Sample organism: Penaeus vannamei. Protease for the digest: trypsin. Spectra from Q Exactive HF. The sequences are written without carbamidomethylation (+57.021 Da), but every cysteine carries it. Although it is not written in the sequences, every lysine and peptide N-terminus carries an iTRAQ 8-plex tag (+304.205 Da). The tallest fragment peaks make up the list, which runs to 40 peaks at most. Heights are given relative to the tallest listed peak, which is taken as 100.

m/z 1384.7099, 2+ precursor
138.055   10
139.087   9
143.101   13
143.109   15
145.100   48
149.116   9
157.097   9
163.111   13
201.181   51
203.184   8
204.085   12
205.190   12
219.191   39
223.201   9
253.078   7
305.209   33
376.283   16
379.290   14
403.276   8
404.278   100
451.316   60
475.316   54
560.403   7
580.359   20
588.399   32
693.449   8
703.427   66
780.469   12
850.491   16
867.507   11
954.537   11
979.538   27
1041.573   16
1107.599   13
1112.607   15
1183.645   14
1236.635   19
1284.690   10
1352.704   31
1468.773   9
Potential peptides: {"VALDFEQEM[Oxidation]TTAASSSSLEK": "secure"}
PTMs: oxidation on M9
Chemical formula: C104[13C]14H194N28[15N]2O43S
Bond coverage: 18 of 19
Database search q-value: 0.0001
Peptide ends: one end was not made by the enzyme
Explained peaks: 404.278 b1, 703.427 b4, 451.316 y1, 475.316 b2, 305.209 intact tag, 588.399 b3, 1352.704 p-CH4SO^2, 979.538 b6, 580.359 y2, 1236.635 b8, 850.491 b5, 376.283 a1, 1041.573 y7, 1112.607 y8, 1183.645 y9, 1107.599 b7, 780.469 y4, 954.537 y6, 867.507 y5, 1284.690 y10, 1468.773 y12-CH4SO, 693.449 y3, 560.403 a3